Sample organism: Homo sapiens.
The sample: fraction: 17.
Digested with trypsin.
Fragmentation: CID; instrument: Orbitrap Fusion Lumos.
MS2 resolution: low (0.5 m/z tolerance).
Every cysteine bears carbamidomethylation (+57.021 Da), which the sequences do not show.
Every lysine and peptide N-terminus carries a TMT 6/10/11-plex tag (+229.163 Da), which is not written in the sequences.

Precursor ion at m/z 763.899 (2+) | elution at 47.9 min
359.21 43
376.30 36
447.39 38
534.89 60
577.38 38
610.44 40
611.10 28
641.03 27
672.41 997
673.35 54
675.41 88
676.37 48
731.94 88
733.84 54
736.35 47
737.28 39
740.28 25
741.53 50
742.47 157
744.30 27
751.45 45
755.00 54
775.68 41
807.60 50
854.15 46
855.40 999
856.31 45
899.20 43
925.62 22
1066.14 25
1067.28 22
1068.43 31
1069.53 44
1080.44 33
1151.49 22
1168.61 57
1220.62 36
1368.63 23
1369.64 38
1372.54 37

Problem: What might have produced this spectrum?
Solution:
1. EMSYDPQAK (confidence 99%)

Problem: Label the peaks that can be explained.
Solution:
m/z 855.40: b5
m/z 672.41: y4
m/z 1168.61: y8
m/z 673.35: y4 M+1
m/z 755.00: prec-H2O^2
m/z 856.31: b5 M+1
m/z 359.21: b1
m/z 577.38: b3
m/z 447.39: y2
m/z 376.30: y1
m/z 1080.44: b7
m/z 740.28: b4
m/z 1151.49: b8

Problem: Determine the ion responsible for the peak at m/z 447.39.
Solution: m/z 447.39 corresponds to y2, i.e. the last 2 residues (AK), charge 1+.